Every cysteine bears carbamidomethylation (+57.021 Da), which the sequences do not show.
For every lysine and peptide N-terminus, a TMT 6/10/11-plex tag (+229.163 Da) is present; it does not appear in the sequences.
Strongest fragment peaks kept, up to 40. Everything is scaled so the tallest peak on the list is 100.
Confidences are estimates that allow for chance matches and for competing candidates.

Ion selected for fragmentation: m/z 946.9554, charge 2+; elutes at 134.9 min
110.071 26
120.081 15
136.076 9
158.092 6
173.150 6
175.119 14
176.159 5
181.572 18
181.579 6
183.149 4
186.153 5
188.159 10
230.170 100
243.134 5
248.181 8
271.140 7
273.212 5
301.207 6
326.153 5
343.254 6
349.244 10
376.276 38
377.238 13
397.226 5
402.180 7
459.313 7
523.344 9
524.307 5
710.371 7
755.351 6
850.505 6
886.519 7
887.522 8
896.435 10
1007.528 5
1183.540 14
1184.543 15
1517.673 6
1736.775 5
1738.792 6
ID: FFADGELESMGFSAR
Conf.: 0.90
Lower-ranked matches: none
Modified residues: only the fixed ones | Elemental formula: C82[13C]4H126N19[15N]O26S | Precursor error: -0.8 ppm | Explained intensity: 48% | Precursor neutral mass: 1891.896 Da | Residues whose order the peaks leave open: A3-D4, G5-E6, L7-E8, S9-A14
Identified fragments: immonium F 120.08, y1-NH3 158.09, y1 175.12, cleaved tag 230.17, a1 349.24, b1 377.24, b2 524.31, b4 710.37, y7 755.35, b6 896.44, y11 1183.54, y11+i 1184.54

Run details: The sample analysed here came from Mus musculus. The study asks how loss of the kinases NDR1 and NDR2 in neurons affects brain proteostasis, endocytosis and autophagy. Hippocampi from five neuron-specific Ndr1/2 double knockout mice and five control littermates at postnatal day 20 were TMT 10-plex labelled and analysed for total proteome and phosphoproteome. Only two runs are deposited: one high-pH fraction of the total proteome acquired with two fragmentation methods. Conditions of this sample: strain: C57BL/6J background; material: hippocampus; time: postnatal day 20; extract: total proteome (phospho-enrichment flow-through), high-pH reversed-phase fraction; tmt mix: 5 control and 5 Ndr1/2 double knockout hippocampi; fraction: high-pH fraction 4. The peptides result from digestion with trypsin. Fragmentation was carried out by HCD, with Orbitrap Eclipse as the instrument.